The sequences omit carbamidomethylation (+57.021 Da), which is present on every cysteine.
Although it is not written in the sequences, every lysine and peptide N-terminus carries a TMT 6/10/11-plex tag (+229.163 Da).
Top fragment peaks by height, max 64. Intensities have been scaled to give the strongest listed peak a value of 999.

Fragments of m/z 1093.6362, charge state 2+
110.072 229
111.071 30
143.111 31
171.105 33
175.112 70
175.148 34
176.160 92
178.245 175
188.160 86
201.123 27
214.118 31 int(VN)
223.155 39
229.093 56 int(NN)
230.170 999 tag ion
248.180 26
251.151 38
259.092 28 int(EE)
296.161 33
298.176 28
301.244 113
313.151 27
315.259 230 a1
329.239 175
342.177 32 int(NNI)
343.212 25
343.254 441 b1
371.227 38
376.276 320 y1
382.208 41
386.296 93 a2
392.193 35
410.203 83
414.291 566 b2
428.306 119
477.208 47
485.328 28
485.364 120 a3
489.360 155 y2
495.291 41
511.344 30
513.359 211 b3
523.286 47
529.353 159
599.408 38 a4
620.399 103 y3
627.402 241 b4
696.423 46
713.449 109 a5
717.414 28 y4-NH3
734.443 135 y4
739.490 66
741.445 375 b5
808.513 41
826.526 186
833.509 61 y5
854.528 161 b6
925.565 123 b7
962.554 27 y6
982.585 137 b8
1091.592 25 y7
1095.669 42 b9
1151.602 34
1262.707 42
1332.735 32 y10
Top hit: LAVNNIAGIEEVNMIK
Conf.: 0.99
PTMs: only the fixed ones
Theoretical neutral mass: 2185.2546 Da
Error: +1.5 ppm
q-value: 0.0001
Organism: Homo sapiens

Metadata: The sample originates from Homo sapiens. Sample conditions: material: secretome (cell culture supernatant). Cleaved with trypsin. Mass spectrometer: Q Exactive.